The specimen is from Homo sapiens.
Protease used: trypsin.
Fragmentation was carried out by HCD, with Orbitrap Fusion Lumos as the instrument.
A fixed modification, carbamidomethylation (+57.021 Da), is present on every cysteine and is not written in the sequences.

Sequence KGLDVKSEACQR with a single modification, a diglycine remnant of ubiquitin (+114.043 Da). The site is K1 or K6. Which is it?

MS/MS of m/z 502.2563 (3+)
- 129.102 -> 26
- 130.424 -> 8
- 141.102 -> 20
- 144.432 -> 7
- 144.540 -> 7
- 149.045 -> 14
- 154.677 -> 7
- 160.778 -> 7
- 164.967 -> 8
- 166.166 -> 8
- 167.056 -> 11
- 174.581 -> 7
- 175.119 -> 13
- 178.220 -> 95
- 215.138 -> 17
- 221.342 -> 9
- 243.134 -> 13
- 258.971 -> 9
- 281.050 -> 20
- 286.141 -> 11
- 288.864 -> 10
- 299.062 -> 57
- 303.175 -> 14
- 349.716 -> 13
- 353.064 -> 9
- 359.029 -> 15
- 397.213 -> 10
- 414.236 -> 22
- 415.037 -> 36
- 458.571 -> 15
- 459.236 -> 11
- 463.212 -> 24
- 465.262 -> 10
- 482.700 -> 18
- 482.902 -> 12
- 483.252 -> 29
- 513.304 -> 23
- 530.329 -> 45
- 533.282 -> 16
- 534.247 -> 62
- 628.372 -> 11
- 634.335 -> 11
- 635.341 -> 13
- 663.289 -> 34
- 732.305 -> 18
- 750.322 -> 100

Checked against b4+ at 414.236 and b5+ at 513.304: K6 fits, no fit for K1. K6 is the modified position, so the peptide reads KGLDVK(+114.04)SEACQR.

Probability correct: 0.99
Peaks accounted for: 141.10 b3-H2O++ | 175.12 y1+ | 286.14 int(GLD) | 303.18 y2+ | 397.21 b4-NH3+ | 414.24 b4+ | 463.21 y3+ | 513.30 b5+ | 534.25 y4+ | 663.29 y5+ | 732.31 y6-H2O+ | 750.32 y6+